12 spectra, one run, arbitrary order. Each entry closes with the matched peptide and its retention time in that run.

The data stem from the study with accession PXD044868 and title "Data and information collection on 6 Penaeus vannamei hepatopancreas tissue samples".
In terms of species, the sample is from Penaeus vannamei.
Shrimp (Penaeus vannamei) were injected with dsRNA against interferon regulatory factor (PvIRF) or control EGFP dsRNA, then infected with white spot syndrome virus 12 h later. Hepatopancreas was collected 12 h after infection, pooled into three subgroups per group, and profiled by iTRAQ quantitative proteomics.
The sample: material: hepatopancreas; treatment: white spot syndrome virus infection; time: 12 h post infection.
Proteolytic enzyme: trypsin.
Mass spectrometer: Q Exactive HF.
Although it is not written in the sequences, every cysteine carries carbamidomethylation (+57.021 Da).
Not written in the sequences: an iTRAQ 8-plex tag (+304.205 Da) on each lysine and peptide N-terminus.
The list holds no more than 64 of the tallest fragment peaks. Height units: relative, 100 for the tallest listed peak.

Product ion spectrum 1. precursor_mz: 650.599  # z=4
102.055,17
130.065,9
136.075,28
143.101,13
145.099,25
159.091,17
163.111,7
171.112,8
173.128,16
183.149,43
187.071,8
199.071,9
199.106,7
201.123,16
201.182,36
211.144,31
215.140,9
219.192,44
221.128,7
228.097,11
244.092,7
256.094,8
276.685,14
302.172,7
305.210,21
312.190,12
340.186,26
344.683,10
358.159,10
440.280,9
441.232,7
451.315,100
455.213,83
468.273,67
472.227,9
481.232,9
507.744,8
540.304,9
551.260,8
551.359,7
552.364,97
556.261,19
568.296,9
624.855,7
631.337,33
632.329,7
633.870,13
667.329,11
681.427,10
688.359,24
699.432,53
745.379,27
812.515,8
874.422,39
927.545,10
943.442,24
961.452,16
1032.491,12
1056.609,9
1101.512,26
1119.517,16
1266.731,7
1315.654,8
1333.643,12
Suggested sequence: YYGGESASITPLEDLFTK
Confidence: 0.99
Annotation: 102.055: E immonium, 136.075: Y immonium, 171.112: TP-CO internal, 173.128: SI-CO internal, 183.149: PL-CO internal, 187.071: GE internal, 199.106: TP internal, 201.123: SI internal, 211.144: PL internal, 215.140: IT internal, 244.092: GGE internal, 276.685: y(2)++, 302.172: SIT internal, 305.210: tag ion, 312.190: ITP internal, 340.186: PLE internal, 358.159: LED internal, 440.280: a(1), 441.232: TPLE internal, 451.315: y(1), 455.213: PLED internal, 468.273: b(1), 552.364: y(2), 568.296: PLEDL internal, 624.855: y(8)-H2O++, 631.337: b(2), 633.870: y(8)++, 681.427: y(3)-H2O, 688.359: b(3), 699.432: y(3), 745.379: b(4), 812.515: y(4), 874.422: b(5), 927.545: y(5), 943.442: b(6)-H2O, 961.452: b(6), 1032.491: b(7), 1101.512: b(8)-H2O, 1119.517: b(8), 1266.731: y(8), 1315.654: b(10)-H2O, 1333.643: b(10)
Recorded at 54.9 min

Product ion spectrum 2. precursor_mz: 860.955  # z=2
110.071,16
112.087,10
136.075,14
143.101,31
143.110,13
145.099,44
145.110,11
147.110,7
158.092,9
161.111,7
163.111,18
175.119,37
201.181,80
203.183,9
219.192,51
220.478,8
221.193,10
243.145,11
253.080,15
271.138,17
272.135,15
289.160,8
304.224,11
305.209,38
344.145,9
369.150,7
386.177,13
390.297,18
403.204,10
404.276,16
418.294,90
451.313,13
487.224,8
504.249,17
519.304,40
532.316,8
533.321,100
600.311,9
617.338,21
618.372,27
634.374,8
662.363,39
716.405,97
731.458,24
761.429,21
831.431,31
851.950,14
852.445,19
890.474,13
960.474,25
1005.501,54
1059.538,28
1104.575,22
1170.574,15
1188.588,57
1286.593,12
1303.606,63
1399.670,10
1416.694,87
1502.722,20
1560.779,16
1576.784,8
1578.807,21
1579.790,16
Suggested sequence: LDEVEDVLTNNR
Confidence: 0.99
Annotation: 112.087: R-NH3 immonium, 158.092: y(1)-NH3, 175.119: y(1), 272.135: y(2)-NH3, 289.160: y(2), 305.209: tag ion, 344.145: DEV internal, 386.177: y(3)-NH3, 390.297: a(1), 403.204: y(3), 418.294: b(1), 487.224: y(4)-NH3, 504.249: y(4), 533.321: b(2), 600.311: y(5)-NH3, 617.338: y(5), 634.374: a(3), 662.363: b(3), 716.405: y(6), 761.429: b(4), 831.431: y(7), 851.950: p-H2O++, 852.445: p-NH3++, 890.474: b(5), 960.474: y(8), 1005.501: b(6), 1059.538: y(9), 1104.575: b(7), 1170.574: y(10)-H2O, 1188.588: y(10), 1286.593: y(11)-NH3, 1303.606: y(11)
Recorded at 53.6 min

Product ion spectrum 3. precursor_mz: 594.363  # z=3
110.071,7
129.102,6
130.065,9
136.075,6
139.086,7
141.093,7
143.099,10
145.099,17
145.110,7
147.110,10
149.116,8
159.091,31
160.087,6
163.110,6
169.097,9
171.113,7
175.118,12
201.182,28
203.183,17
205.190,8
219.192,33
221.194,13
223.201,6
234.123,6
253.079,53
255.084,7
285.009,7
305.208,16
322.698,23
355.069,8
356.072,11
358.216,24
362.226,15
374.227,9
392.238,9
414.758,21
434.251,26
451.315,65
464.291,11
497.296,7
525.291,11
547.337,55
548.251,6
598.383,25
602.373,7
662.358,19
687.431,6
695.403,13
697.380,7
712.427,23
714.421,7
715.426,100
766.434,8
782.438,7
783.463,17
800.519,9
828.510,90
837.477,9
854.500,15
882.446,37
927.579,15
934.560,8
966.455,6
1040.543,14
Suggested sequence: ELPALVAANFK
Confidence: 0.99
Annotation: 169.097: PA internal, 171.113: VA internal, 392.238: y(4)++, 434.251: b(1), 451.315: y(1), 547.337: b(2), 598.383: y(2), 687.431: a(4), 695.403: y(3)-NH3, 712.427: y(3), 715.426: b(4), 766.434: y(4)-NH3, 783.463: y(4), 800.519: a(5), 828.510: b(5), 837.477: y(5)-NH3, 854.500: y(5), 927.579: b(6)
Recorded at 51.6 min

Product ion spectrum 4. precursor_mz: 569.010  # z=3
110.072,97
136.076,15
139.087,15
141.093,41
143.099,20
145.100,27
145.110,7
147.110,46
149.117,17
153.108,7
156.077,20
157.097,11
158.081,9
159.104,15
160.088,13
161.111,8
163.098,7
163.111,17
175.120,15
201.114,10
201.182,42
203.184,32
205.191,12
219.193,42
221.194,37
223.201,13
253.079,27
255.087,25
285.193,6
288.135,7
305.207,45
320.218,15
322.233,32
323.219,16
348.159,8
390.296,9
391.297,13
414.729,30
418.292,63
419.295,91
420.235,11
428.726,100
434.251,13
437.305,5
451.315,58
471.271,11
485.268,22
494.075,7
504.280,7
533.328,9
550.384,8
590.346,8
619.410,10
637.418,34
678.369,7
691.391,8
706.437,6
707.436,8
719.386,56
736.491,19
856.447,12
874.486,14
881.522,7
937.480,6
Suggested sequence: EVGEHLVSVK
Confidence: 0.99
Annotation: 110.072: H immonium, 428.726: b(5)++, 434.251: b(1), 451.315: y(1), 485.268: b(6)++, 533.328: b(2), 550.384: y(2), 590.346: b(3), 619.410: y(3)-H2O, 637.418: y(3), 691.391: a(4), 719.386: b(4), 736.491: y(4), 856.447: b(5)
Recorded at 30.8 min

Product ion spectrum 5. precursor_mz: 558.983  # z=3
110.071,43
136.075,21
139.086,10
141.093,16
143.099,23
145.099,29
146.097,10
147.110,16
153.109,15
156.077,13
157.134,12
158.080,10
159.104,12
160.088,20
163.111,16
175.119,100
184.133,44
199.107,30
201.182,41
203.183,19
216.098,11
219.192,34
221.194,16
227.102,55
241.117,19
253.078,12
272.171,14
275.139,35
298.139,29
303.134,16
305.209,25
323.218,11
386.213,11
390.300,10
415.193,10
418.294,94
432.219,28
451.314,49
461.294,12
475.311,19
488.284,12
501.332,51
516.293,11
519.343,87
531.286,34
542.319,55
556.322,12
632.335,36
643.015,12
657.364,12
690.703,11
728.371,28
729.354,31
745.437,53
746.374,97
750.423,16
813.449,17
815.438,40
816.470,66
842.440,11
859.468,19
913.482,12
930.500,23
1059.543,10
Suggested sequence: LTPEAINTVQER
Confidence: 0.99
Annotation: 175.119: y(1), 199.107: TP internal, 216.098: NT internal, 227.102: PE internal, 298.139: PEA internal, 390.300: a(1), 415.193: y(3)-NH3, 418.294: b(1), 432.219: y(3), 501.332: b(2)-H2O, 519.343: b(2), 531.286: y(4), 632.335: y(5), 728.371: y(6)-H2O, 729.354: y(6)-NH3, 745.437: b(4), 746.374: y(6), 816.470: b(5), 842.440: y(7)-NH3, 859.468: y(7), 913.482: y(8)-NH3, 930.500: y(8), 1059.543: y(9)
Recorded at 35.6 min

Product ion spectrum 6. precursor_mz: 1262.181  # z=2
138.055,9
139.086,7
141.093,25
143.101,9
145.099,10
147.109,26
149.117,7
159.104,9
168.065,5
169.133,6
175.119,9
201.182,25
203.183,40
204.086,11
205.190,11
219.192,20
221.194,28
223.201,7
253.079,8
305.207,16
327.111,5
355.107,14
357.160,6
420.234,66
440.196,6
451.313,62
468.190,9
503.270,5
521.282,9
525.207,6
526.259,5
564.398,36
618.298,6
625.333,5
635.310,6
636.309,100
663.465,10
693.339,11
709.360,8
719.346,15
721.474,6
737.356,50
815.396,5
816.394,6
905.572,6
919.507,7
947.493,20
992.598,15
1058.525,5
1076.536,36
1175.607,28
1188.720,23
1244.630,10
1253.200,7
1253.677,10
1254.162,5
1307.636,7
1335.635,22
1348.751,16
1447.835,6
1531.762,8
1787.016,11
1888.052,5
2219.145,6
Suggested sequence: DTDTPIEVCPVSNQVLK
Confidence: 0.99
Annotation: 357.160: VCP internal, 420.234: b(1), 451.313: y(1), 503.270: b(2)-H2O, 521.282: b(2), 526.259: PVSNQ internal, 564.398: y(2), 618.298: b(3)-H2O, 636.309: b(3), 663.465: y(3), 709.360: a(4), 719.346: b(4)-H2O, 737.356: b(4), 816.394: b(5)-H2O, 905.572: y(5), 947.493: b(6), 992.598: y(6), 1058.525: b(7)-H2O, 1076.536: b(7), 1175.607: b(8), 1188.720: y(8), 1253.677: p-NH3++, 1307.636: a(9), 1335.635: b(9), 1348.751: y(9), 1447.835: y(10), 1531.762: b(11), 1787.016: y(13), 1888.052: y(14)
Recorded at 40.7 min

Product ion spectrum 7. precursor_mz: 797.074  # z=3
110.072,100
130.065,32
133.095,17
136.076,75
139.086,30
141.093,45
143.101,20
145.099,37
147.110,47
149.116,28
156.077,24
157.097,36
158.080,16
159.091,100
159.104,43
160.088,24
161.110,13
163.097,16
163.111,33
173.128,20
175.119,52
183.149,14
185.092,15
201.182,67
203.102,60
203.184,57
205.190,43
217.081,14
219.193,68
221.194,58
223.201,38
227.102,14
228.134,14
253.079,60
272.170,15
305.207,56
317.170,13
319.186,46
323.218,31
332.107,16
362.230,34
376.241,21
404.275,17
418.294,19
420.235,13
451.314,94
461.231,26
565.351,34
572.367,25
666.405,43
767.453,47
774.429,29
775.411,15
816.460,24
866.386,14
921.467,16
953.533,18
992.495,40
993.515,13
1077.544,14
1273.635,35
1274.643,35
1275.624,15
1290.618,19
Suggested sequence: GPLSDM(+15.99)AIDDTWTTNK
Confidence: 0.99
Annotation: 159.091: W immonium, 332.107: DDT internal, 362.230: b(1), 451.314: y(1), 565.351: y(2), 572.367: b(3), 666.405: y(3), 767.453: y(4), 774.429: b(5), 921.467: b(6), 953.533: y(5), 992.495: b(7)
Recorded at 41.8 min

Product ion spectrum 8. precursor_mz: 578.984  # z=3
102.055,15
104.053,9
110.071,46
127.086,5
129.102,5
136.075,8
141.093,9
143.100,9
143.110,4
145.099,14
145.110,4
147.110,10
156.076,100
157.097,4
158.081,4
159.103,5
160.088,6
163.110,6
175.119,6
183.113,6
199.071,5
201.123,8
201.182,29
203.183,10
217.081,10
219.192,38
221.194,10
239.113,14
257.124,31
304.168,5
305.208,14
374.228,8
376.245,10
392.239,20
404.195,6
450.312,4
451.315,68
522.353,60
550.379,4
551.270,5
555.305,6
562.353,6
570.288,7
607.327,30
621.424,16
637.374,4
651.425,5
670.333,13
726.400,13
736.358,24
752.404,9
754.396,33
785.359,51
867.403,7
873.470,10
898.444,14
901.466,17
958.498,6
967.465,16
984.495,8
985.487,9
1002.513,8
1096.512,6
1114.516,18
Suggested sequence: SYDDLSEVAK
Confidence: 0.99
Annotation: 102.055: E immonium, 136.075: Y immonium, 392.239: b(1), 451.315: y(1), 522.353: y(2), 555.305: b(2), 621.424: y(3), 670.333: b(3), 785.359: b(4), 898.444: b(5), 967.465: b(6)-H2O, 1096.512: b(7)-H2O, 1114.516: b(7)
Recorded at 34.1 min

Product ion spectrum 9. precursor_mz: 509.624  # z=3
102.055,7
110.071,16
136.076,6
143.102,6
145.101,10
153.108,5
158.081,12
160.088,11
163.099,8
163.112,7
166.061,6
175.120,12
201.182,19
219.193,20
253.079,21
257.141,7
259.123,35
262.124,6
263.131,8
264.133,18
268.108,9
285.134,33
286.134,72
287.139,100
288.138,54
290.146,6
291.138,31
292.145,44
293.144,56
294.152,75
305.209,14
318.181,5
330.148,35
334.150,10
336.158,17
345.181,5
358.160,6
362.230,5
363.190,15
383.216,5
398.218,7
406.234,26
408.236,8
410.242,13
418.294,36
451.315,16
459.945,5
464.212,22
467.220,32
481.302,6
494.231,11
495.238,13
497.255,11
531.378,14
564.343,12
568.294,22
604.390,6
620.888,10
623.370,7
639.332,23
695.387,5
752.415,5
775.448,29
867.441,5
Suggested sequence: LLEDLAANAHR
Confidence: 0.99
Annotation: 102.055: E immonium, 110.071: H immonium, 175.120: y(1), 383.216: y(3), 418.294: b(1), 497.255: y(4), 531.378: b(2), 568.294: y(5), 639.332: y(6), 752.415: y(7), 775.448: b(4), 867.441: y(8)
Recorded at 46.3 min

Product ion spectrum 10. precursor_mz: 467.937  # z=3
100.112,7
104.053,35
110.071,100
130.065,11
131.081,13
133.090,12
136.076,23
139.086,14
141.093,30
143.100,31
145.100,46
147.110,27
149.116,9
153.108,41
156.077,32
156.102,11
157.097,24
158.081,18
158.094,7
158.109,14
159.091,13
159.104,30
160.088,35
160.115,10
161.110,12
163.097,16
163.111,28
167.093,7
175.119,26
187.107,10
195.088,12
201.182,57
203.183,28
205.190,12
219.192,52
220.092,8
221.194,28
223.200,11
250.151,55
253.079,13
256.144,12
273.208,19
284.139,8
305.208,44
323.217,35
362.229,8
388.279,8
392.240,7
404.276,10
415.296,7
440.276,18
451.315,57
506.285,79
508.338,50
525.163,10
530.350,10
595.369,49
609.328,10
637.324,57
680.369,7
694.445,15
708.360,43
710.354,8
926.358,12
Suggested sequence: SNMAVSGK
Confidence: 0.99
Annotation: 104.053: M immonium, 392.240: b(1), 451.315: y(1), 506.285: b(2), 508.338: y(2), 595.369: y(3), 609.328: a(3), 637.324: b(3), 680.369: a(4), 694.445: y(4), 708.360: b(4)
Recorded at 22.5 min

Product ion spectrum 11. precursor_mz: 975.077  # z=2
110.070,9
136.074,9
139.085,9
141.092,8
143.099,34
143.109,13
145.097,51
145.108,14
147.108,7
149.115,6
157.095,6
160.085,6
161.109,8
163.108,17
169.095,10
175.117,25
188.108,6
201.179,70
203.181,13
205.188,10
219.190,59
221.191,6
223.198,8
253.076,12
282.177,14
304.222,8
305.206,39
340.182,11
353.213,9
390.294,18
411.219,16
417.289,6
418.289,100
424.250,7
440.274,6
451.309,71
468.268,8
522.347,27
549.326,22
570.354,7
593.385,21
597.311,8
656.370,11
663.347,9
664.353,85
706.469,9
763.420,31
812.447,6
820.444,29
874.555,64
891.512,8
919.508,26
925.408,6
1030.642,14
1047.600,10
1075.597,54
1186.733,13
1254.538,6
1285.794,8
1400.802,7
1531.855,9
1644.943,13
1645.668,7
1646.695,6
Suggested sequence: IMDVGVGVPALAAK
Confidence: 0.90
Annotation: 157.095: VG internal, 169.095: PA internal, 282.177: PAL internal, 305.206: tag ion, 353.213: VGVP internal, 390.294: a(1), 418.289: b(1), 424.250: PALAA internal, 451.309: y(1), 522.347: y(2), 549.326: b(2), 593.385: y(3), 664.353: b(3), 706.469: y(4), 763.420: b(4), 820.444: b(5), 874.555: y(6), 891.512: a(6), 919.508: b(6), 1030.642: y(8), 1047.600: a(8), 1075.597: b(8), 1186.733: y(10), 1285.794: y(11), 1400.802: y(12), 1531.855: y(13)
Recorded at 51.3 min

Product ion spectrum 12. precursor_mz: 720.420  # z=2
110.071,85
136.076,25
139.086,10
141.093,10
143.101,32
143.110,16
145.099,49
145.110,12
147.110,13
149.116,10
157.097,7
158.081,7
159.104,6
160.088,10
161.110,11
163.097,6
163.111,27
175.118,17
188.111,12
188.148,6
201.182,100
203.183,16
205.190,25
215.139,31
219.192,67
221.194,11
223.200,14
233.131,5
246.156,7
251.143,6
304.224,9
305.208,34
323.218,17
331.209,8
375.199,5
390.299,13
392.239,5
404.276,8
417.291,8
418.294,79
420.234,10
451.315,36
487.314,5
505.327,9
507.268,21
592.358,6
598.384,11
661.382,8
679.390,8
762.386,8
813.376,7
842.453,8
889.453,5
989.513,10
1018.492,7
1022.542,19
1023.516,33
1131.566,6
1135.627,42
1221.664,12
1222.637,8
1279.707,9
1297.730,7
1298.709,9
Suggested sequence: LSSSYFK
Confidence: 0.99
Annotation: 136.076: Y immonium, 390.299: a(1), 418.294: b(1), 451.315: y(1), 487.314: b(2)-H2O, 505.327: b(2), 592.358: b(3), 598.384: y(2), 661.382: b(4)-H2O, 679.390: b(4), 842.453: b(5), 989.513: b(6), 1022.542: y(6)
Recorded at 37.0 min